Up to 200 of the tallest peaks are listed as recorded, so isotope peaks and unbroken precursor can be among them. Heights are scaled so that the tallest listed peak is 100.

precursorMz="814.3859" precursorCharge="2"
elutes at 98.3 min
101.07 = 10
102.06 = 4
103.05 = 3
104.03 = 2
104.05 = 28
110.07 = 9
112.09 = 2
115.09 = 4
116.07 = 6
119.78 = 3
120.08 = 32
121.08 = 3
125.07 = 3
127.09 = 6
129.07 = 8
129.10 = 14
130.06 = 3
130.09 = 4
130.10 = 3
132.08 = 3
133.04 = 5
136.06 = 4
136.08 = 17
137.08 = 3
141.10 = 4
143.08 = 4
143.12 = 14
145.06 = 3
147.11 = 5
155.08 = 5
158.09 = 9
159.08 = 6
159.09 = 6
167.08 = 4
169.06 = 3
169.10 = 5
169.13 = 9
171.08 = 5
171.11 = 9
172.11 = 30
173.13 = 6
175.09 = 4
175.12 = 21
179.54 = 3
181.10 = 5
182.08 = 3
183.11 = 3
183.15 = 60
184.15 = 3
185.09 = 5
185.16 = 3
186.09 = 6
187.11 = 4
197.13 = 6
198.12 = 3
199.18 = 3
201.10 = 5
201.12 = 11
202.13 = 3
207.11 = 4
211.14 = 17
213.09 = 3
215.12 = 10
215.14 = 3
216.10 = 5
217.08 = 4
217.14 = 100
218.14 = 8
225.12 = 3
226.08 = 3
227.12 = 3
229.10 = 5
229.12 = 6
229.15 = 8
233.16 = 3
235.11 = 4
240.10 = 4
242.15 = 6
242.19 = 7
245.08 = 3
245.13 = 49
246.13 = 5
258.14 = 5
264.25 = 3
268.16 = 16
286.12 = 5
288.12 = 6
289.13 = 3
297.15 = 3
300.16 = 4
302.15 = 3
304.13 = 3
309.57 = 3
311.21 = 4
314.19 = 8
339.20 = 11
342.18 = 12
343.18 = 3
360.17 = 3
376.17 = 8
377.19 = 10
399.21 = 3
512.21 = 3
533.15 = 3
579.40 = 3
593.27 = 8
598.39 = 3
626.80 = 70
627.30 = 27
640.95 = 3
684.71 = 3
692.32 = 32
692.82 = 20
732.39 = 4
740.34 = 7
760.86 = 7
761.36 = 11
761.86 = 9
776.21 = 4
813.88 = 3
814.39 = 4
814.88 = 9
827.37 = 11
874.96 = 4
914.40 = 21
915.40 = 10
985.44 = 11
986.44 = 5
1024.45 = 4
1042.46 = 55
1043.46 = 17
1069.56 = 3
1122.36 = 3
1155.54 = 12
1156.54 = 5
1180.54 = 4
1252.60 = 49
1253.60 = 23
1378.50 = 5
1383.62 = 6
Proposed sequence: MIMPIGASSFSEAMR (prob. 99%)
PTMs: none
Calculated mass: 1626.7568 Da
Error: +0.3 ppm
Share of listed intensity explained: 67%
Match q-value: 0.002
Explained peaks: y1 (175.12); y3 (377.19); y5 (593.27); y6 (740.34); y7 (827.37); y8 (914.40); y9 (985.44); y10 (1042.46); y11 (1155.54); y12 (1252.60); y12(2+) (626.80); y13 (1383.62); y13(2+) (692.32); b2 (245.13); b3 (376.17); y1-NH3 (158.09); y2-NH3 (289.13); y3-NH3 (360.17); y10-H2O (1024.45); b2-H2O (227.12); a2 (217.14); internal-GA-CO (101.07); internal-GA (129.07); internal-IG-CO (143.12); internal-AS (159.08); internal-IG (171.11); internal-PI-CO (183.15); internal-MP-CO (201.10); internal-SF-CO (207.11); internal-PI (211.14); internal-GAS (216.10); internal-SE (217.08); internal-MP (229.10); internal-SF (235.11); internal-IGA (242.15); internal-PIG (268.16); internal-SEA (288.12); internal-PIGA (339.20); internal-IMP (342.18); internal-MPIG (399.21); imm(E) (102.06); imm(M) (104.05); imm(R-NH3) (112.09); imm(F) (120.08); imm(F) isotope (121.08); internal-PI-CO isotope (184.15); a2 isotope (218.14); internal-IMP isotope (343.18); y12(2+) isotope (627.30); y13(2+) isotope (692.82); y8 isotope (915.40); y9 isotope (986.44); y10 isotope (1043.46); y11 isotope (1156.54); y12 isotope (1253.60)

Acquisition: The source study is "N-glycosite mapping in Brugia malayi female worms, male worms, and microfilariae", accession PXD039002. organism=Brugia malayi. The sample: material: microfilariae; time: microfilariae; treatment: PNGase F deglycosylation in 18O water; extract: total tryptic peptides (no enrichment). Digestion enzyme: trypsin. The spectra come from Q Exactive, and fragmentation was by HCD.